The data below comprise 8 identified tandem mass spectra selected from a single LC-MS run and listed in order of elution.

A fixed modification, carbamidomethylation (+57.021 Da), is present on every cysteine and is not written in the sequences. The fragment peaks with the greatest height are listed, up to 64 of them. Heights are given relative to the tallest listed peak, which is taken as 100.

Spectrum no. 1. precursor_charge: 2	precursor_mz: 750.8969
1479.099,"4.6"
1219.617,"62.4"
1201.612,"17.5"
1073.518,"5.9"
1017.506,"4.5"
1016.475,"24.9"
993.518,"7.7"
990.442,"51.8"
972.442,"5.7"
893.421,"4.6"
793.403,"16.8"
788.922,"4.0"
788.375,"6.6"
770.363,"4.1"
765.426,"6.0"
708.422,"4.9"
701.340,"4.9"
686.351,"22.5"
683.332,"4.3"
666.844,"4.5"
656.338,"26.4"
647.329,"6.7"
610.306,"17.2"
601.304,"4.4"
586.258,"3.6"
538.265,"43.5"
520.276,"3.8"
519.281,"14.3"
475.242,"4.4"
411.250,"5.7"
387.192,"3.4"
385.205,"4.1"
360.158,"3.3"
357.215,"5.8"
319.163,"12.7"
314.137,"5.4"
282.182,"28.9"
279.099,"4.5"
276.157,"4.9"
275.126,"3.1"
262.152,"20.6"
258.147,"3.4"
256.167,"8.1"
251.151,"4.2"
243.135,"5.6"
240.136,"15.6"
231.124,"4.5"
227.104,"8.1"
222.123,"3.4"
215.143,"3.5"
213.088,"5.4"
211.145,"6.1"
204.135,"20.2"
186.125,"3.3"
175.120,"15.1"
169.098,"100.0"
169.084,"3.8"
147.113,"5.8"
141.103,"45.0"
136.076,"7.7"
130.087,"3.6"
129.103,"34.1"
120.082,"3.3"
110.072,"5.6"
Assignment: PALPESLHHSLDGK - 99%
Calculated monoisotopic mass: 1499.7732 Da
Explained intensity: 58%
Bonds covered: 9 of 13
From protein: Sulfhydryl oxidase 2 (QSOX2, Q6ZRP7)
Residues: 619-632
Ion assignments:
110.072	imm. H
129.103	y1-18
130.087	y1-17
141.103	a2
147.113	y1
169.098	b2
186.125	y2-18
204.135	y2
211.145	internal LP
227.104	internal PE
251.151	internal LH
275.126	internal HH
282.182	b3
314.137	internal PES
319.163	y3
475.242	internal SLHH
519.281	y5
601.304	y11-18^2+
610.306	y11^2+
656.338	y6
666.844	y12^2+
701.340	internal PESLHH
793.403	y7
993.518	y9
1201.612	y11-18
1219.617	y11

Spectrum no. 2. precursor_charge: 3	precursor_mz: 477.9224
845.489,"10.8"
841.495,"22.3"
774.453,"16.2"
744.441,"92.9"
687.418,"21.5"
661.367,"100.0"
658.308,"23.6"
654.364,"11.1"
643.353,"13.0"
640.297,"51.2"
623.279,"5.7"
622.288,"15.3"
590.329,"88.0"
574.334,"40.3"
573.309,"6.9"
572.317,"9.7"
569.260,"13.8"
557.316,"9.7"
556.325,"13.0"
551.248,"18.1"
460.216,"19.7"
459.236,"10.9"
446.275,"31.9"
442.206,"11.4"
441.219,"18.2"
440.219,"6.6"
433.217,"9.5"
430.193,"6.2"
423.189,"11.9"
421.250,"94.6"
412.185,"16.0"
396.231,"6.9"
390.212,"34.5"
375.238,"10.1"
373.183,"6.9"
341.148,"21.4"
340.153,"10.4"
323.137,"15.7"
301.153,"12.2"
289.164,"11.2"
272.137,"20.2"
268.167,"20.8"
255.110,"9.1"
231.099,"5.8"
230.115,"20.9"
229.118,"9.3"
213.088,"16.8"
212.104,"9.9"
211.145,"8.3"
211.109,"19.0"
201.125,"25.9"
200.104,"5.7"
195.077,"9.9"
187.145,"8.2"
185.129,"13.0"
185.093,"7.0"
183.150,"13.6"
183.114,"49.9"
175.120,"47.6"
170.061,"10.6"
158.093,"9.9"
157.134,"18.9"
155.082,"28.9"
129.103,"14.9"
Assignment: EVETQALALSTNR - 99%
Calculated monoisotopic mass: 1430.7365 Da
Explained intensity: 49%
Bonds covered: 8 of 12
From protein: Nucleolar protein 9 (NOP9, Q86U38)
Residues: 92-104
Ion assignments:
157.134	internal AL-28
158.093	y1-17
175.120	y1
185.129	internal AL
200.104	internal QA
201.125	a2
211.109	b2-18
212.104	internal TQ-18
213.088	internal ET-18
229.118	b2
230.115	internal TQ
231.099	internal ET
272.137	y2-17
289.164	y2
301.153	internal TQA
340.153	b3-18
373.183	y3-17
390.212	y3
430.193	internal ETQA
459.236	y4-18
460.216	y4-17
569.260	b5-18
572.317	y5-18
590.329	y5
640.297	b6-18
643.353	y6-18
658.308	b6
661.367	y6
774.453	y7
845.489	y8

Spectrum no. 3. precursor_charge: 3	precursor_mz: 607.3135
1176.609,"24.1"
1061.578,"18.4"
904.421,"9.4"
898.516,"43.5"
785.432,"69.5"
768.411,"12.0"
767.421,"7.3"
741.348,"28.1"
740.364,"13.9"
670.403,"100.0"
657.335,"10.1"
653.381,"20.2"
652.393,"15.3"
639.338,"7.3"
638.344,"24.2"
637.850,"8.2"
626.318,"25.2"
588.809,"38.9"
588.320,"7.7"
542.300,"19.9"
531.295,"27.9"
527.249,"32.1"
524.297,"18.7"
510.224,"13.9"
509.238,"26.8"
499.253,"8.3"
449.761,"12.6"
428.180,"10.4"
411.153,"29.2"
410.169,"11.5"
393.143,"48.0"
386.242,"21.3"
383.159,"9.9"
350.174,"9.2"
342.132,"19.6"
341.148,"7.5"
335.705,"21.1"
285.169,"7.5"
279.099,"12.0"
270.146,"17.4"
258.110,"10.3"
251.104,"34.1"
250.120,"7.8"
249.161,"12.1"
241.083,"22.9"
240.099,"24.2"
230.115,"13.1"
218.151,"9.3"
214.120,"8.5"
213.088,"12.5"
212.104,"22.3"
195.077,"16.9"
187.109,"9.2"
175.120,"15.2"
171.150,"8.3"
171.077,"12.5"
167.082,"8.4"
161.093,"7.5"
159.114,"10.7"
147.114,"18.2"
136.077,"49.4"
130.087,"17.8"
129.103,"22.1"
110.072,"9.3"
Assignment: QETSVVN[Deamidated]YIDQRPAAK - 99%
Calculated monoisotopic mass: 1818.9112 Da
Explained intensity: 66%
Bonds covered: 10 of 15
From protein: Proton-activated chloride channel (PACC1, Q9H813)
Residues: 260-275
Ion assignments:
129.103	y1-18
130.087	y1-17
136.077	imm. Y
147.114	y1
159.114	internal SV-28
187.109	internal SV
218.151	y2
230.115	a2
240.099	b2-18
241.083	b2-17
251.104	internal N[Deamidated]Y-28
258.110	b2
279.099	internal N[Deamidated]Y
285.169	internal QR
335.705	y6^2+
341.148	b3-18
342.132	b3-17
386.242	y4
428.180	b4-18
449.761	y8^2+
527.249	b5-18
531.295	y9^2+
588.809	y10^2+
626.318	b6-18
638.344	y11^2+
653.381	y6-17
670.403	y6
741.348	b7-18
767.421	y7-18
768.411	y7-17
785.432	y7
898.516	y8
1061.578	y9
1176.609	y10

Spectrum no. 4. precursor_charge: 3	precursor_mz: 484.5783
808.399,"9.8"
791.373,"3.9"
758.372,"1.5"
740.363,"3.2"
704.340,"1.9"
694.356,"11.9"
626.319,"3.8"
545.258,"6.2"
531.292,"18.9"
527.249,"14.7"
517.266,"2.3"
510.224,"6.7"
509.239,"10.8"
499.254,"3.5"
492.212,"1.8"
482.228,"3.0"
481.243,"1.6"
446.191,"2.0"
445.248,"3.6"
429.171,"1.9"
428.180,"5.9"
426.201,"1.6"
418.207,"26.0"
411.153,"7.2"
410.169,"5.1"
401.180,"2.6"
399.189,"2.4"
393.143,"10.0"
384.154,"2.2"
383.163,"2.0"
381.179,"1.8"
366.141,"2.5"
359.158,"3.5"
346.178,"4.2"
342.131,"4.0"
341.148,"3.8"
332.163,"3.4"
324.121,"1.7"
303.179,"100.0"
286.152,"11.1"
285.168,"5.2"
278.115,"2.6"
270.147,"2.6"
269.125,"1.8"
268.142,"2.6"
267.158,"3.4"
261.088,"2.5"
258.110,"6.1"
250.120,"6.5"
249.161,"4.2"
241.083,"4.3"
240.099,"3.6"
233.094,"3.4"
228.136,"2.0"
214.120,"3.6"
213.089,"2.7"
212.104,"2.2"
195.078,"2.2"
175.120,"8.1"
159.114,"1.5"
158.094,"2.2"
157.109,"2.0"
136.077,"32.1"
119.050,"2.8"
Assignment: QETSVVNYIDQR - 99%
Calculated monoisotopic mass: 1450.7052 Da
Explained intensity: 73%
Bonds covered: 10 of 11
From protein: Proton-activated chloride channel (PACC1, Q9H813)
Residues: 260-271
Ion assignments:
136.077	imm. Y
157.109	y1-18
158.094	y1-17
175.120	y1
214.120	internal VN
240.099	b2-18
241.083	b2-17
250.120	internal NY-28
258.110	b2
278.115	internal NY
285.168	y2-18
286.152	y2-17
303.179	y2
341.148	b3-18
342.131	b3-17
359.158	b3
401.180	y3-17
418.207	y3
428.180	b4-18
446.191	b4
517.266	a5
527.249	b5-18
531.292	y4
545.258	b5
626.319	b6-18
694.356	y5
740.363	b7-18
758.372	b7
791.373	y6-17
808.399	y6

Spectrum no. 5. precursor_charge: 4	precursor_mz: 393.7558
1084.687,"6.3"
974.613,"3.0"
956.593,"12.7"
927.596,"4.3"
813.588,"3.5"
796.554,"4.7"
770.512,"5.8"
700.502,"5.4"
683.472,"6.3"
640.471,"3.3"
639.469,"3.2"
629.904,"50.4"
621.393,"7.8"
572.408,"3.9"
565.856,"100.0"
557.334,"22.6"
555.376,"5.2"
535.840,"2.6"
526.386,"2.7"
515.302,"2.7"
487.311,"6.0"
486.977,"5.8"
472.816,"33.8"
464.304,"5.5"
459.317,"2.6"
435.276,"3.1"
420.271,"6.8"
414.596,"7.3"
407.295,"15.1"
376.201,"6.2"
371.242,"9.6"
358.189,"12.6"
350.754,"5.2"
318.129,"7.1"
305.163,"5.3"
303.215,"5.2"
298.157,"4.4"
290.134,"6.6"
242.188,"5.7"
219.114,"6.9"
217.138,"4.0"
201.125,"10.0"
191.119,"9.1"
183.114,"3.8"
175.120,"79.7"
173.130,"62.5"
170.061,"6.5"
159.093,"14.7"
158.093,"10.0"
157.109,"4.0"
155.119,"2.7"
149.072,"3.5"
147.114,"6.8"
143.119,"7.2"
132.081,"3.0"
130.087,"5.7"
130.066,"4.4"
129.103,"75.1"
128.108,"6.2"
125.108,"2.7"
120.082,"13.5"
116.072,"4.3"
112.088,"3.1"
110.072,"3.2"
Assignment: LSIKWMIKIRKR - 99%
Calculated monoisotopic mass: 1570.9858 Da
Explained intensity: 64%
Bonds covered: 11 of 11
From protein: Proton-activated chloride channel (PACC1, Q9H813)
Residues: 326-337
Ion assignments:
112.088	imm. R-17
157.109	y1-18
158.093	y1-17
159.093	imm. W
173.130	a2
175.120	y1
183.114	b2-18
201.125	b2
242.188	internal IK
290.134	internal WM-28
303.215	y2
318.129	internal WM
350.754	y5^2+
407.295	y6^2+
420.271	y9^3+
459.317	y3
464.304	y7-17^2+
472.816	y7^2+
486.977	y11^3+
487.311	y11^3+ M+1
515.302	internal SIKW
526.386	internal KIRK
555.376	y4-17
565.856	y8^2+
572.408	y4
621.393	y9-17^2+
629.904	y9^2+
683.472	y5-17
700.502	y5
796.554	y6-17
813.588	y6
927.596	y7-17

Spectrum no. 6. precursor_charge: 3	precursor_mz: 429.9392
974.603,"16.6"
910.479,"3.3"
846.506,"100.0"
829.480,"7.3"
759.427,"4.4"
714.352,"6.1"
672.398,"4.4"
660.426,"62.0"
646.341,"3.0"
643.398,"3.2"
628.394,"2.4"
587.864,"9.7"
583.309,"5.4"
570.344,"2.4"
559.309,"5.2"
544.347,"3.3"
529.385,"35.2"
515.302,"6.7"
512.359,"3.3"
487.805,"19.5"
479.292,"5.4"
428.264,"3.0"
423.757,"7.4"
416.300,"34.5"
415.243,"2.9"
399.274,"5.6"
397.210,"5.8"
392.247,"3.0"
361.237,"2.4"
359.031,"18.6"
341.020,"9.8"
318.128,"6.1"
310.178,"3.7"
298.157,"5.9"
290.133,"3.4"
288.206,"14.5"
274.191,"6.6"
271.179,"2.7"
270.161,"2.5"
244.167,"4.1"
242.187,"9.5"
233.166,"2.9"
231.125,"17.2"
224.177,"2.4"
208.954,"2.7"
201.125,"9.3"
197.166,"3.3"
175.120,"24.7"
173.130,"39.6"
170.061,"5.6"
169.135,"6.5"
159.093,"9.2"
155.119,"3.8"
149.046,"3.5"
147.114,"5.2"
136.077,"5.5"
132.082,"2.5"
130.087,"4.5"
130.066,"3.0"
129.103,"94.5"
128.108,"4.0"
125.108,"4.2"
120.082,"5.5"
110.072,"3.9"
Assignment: LSIKWMIKIR - 99%
Calculated monoisotopic mass: 1286.7897 Da
Explained intensity: 63%
Bonds covered: 9 of 9
From protein: Proton-activated chloride channel (PACC1, Q9H813)
Residues: 326-335
Ion assignments:
159.093	imm. W
173.130	a2
175.120	y1
201.125	b2
242.187	internal IK
271.179	y2-17
288.206	y2
290.133	internal WM-28
318.128	internal WM
392.247	y9^3+
399.274	y3-17
415.243	y6-17^2+
416.300	y3
423.757	y6^2+
479.292	y7-17^2+
487.805	y7^2+
512.359	y4-17
515.302	internal SIKW
529.385	y4
544.347	y8^2+
559.309	internal IKWM
587.864	y9^2+
643.398	y5-17
660.426	y5
759.427	b6
829.480	y6-17
846.506	y6
974.603	y7

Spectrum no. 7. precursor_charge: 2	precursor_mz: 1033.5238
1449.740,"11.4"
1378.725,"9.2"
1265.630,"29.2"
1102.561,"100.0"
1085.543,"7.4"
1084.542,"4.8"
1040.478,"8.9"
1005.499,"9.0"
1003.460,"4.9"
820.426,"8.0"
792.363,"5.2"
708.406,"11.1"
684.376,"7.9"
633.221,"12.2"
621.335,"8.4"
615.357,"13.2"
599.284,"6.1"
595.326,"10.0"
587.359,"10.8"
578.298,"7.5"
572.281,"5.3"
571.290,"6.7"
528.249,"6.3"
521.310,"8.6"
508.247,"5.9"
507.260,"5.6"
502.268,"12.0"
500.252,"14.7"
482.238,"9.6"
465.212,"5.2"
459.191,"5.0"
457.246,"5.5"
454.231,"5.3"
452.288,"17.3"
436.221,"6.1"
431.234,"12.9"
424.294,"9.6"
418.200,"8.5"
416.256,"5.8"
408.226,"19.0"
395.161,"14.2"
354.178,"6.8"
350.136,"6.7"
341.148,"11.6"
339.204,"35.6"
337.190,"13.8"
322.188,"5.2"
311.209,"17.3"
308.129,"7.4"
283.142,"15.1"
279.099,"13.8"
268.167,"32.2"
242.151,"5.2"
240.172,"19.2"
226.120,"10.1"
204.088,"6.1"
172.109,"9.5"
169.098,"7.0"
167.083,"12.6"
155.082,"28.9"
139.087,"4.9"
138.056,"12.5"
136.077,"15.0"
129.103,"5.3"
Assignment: YDAPGIALYPGQAQ[Deamidated]LLSCK - 95%
Calculated monoisotopic mass: 2065.0190 Da
Explained intensity: 49%
Bonds covered: 9 of 18
From protein: Proton-activated chloride channel (PACC1, Q9H813)
Residues: 111-129
Ion assignments:
129.103	y1-18
136.077	imm. Y
226.120	internal APG
242.151	internal GIA
268.167	internal PGI
279.099	b2
283.142	internal PGQ
339.204	internal APGI
341.148	internal DAPG
350.136	b3
354.178	internal PGQA
431.234	internal LYPG
452.288	internal PGIAL
507.260	y4
599.284	b6-18
820.426	y7
1005.499	y9
1084.542	y10-18
1085.543	y10-17
1102.561	y10
1265.630	y11
1378.725	y12
1449.740	y13

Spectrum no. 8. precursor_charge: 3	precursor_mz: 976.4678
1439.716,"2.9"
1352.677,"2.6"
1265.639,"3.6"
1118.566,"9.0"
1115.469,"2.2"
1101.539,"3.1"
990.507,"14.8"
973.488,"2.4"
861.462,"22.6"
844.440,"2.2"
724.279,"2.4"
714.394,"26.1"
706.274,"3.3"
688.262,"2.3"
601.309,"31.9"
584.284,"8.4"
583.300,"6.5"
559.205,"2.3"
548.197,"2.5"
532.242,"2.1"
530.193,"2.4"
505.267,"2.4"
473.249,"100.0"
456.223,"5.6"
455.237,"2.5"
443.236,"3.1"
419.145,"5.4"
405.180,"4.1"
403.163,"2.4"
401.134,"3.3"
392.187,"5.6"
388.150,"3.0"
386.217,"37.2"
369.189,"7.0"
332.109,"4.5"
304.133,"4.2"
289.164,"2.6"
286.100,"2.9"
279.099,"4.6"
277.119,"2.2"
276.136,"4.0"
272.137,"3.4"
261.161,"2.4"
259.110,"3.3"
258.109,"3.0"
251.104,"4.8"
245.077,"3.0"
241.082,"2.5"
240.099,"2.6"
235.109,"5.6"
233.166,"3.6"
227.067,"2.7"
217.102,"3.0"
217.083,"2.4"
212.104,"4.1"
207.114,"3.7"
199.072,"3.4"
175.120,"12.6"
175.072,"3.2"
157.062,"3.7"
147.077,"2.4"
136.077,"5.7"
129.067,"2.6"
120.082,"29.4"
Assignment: SSEDFSAIDYLLFSSFQEFLQSPNR - 99%
Calculated monoisotopic mass: 2926.3661 Da
Explained intensity: 93%
Bonds covered: 16 of 24
From protein: Proton-activated chloride channel (PACC1, Q9H813)
Residues: 192-216
Ion assignments:
120.082	imm. F
136.077	imm. Y
147.077	a2
157.062	b2-18
175.072	b2
175.120	y1
199.072	internal SE-18
207.114	internal FS-28
212.104	internal PN
217.083	internal SE
227.067	internal ED-18
233.166	internal LF-28
235.109	internal FS
240.099	internal QE-18
245.077	internal ED
251.104	internal DY-28
258.109	internal QE
259.110	internal EF-18
261.161	internal LF
272.137	y2-17
276.136	internal FQ
277.119	internal EF
279.099	internal DY
289.164	y2
332.109	internal SED
369.189	y3-17
386.217	y3
392.187	internal IDY
401.134	b4-18
405.180	internal FQE
419.145	b4
455.237	y4-18
456.223	y4-17
473.249	y4
505.267	internal IDYL
548.197	b5-18
583.300	y5-18
584.284	y5-17
601.309	y5
706.274	b7-18
714.394	y6
724.279	b7
844.440	y7-17
861.462	y7
973.488	y8-17
990.507	y8
1101.539	y9-17
1115.469	b10
1118.566	y9
1265.639	y10
1352.677	y11
1439.716	y12

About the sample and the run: The biological source of the sample is Homo sapiens. Peptides were generated by digestion with trypsin. Method used for fragmentation: HCD.